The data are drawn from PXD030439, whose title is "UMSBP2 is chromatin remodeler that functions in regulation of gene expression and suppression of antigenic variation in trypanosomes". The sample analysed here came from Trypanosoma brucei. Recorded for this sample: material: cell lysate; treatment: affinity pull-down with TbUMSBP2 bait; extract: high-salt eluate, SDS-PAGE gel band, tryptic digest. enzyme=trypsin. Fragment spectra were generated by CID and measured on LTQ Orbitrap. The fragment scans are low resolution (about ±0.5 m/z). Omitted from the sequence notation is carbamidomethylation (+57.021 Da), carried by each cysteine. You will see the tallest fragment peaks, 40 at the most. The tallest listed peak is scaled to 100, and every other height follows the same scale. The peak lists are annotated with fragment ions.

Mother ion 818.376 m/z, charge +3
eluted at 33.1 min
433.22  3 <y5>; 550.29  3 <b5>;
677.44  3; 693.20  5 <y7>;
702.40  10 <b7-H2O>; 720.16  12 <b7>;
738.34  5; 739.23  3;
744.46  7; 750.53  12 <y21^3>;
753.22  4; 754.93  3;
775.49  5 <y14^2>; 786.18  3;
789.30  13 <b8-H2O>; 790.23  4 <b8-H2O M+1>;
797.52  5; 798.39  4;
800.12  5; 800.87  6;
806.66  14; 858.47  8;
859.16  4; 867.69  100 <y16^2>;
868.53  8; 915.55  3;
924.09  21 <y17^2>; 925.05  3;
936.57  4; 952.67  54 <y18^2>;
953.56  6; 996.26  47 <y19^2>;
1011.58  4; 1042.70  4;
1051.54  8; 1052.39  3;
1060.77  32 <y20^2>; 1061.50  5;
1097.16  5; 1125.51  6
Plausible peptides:
1) GFEESGLSPDQFHSIEM(ox)IGGGSR: good, 90%
Modifications: oxidation on M17; Calculated mass: 2452.0965 Da; From protein: Heat shock protein, putative (Tb10.389.0880, Q388X2); Residues: 330-352